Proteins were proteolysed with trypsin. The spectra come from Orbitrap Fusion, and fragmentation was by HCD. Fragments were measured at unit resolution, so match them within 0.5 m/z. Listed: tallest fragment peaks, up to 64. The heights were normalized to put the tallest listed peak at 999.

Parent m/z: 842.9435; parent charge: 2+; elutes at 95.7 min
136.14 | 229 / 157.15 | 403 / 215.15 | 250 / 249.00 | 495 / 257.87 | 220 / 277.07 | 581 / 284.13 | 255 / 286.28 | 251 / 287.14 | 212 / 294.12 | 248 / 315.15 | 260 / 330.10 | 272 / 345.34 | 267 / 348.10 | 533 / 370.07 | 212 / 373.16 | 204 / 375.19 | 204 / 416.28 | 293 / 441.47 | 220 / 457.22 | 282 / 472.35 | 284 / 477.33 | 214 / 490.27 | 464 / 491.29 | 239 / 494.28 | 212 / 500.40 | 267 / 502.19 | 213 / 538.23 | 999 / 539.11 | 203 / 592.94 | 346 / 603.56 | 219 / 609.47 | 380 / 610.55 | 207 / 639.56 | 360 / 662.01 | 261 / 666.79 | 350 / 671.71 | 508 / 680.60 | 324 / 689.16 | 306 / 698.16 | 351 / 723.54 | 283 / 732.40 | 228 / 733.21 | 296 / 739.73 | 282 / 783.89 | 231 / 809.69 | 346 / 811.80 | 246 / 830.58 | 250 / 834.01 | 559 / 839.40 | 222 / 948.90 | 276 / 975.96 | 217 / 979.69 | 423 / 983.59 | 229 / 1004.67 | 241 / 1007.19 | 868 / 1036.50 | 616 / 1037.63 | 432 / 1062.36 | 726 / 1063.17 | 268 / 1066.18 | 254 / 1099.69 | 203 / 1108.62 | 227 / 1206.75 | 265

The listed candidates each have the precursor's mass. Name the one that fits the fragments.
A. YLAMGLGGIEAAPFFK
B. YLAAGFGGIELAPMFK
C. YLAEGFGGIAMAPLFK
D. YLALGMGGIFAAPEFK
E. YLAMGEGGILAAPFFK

Answer: A, YLAMGLGGIEAAPFFK.

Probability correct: 0.99
Fragment matches: {"249.00": "a2", "277.07": "b2", "294.12": "y2", "330.10": "b3-H2O", "348.10": "b3", "441.47": "y3", "490.27": "y9^2", "538.23": "y4", "539.11": "y4 M+1", "609.47": "y5", "680.60": "y6", "809.69": "y7", "834.01": "prec-H2O^2", "979.69": "y9", "1036.50": "y10", "1037.63": "y10 M+1", "1206.75": "y12"}